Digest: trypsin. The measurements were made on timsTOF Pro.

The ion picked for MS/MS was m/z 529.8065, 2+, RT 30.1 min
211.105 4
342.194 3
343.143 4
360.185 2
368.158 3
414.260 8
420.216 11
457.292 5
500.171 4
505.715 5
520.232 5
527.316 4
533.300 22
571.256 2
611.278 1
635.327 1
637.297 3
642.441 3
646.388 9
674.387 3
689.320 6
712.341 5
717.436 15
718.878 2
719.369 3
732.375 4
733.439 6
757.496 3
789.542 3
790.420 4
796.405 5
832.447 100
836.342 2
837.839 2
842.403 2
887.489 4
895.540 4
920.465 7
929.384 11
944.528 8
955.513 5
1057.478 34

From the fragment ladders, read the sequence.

At charge 2+, a precursor m/z of 529.8065 gives a neutral mass of 1057.598 Da.

For the y series, read from the C-terminus and start from water plus a proton (19.018):
y? 420.216: +401.198 = a gap, left open
y? 533.300: +113.084 = L/I
y? 646.388: +113.088 = L/I
y? 717.436: +71.048 = A
y? 832.447: +115.011 = D
From the end of the y ladder to the whole peptide (MH+): 226.16 = a gap consistent with L/I + L/I

Reading, N- to C-terminus: [226.16 Da]DALL[401.198 Da] (unresolved stretches are given as masses). Leu and Ile weigh the same, so both are written L.

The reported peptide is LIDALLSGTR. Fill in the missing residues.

Gap 226.16 -> LI (226.168)
Gap 401.198 -> SGTR (401.202)
Its calculated mass is 1057.613 Da, and the precursor gives 1057.598.

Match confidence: near certain, 99%
Matched peaks:
342.194 b3
420.216 y4
533.300 y5
646.388 y6
717.436 y7
832.447 y8